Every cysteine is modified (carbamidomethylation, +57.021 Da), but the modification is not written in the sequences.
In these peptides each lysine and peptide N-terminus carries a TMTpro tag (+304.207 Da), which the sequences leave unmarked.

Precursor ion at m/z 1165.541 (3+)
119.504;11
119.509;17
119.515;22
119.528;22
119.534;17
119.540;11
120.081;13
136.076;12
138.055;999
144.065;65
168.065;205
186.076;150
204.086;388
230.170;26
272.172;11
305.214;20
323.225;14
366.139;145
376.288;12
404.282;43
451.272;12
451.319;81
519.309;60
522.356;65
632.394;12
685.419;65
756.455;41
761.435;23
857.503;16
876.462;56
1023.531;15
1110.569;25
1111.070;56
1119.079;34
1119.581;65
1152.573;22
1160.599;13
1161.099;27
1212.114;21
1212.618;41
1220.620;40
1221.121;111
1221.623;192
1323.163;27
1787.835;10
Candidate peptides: {"VDLEDFEN(HexNAc3Hex4)NTAYAK": 0.90}
Modifications: an N-glycan of composition HexNAc3Hex4 on N8
Formula: C135[13C]14H234N22[15N]4O68
Share of listed intensity explained: 88%
Backbone bonds with an ion: 12 of 13
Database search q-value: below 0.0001
Protein: Microfibril-associated glycoprotein 4 (MFAP4, P55083)
Fragment ions:
120.081,Imm-F
136.076,Imm-Y
138.055,HexNAc fragment oxonium
144.065,HexNAc fragment oxonium
168.065,HexNAc-2H2O oxonium
186.076,HexNAc-H2O oxonium
204.086,HexNAc oxonium
305.214,intact tag
366.139,HexHexNAc oxonium
376.288,a1
404.282,b1
451.319,y1
519.309,b2
522.356,y2
632.394,b3
685.419,y3
756.455,y4
761.435,b4
857.503,y5
876.462,b5
1023.531,b6
1119.079,Y0++
1119.581,Y0++ M+1
1152.573,b7
1220.620,Y1++
1221.121,Y1++ M+1
1221.623,Y1++ M+2

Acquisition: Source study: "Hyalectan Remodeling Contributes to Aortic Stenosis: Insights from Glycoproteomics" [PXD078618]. Biological source: Homo sapiens. The digestion used trypsin. Spectra from Orbitrap Ascend, fragmentation method HCD.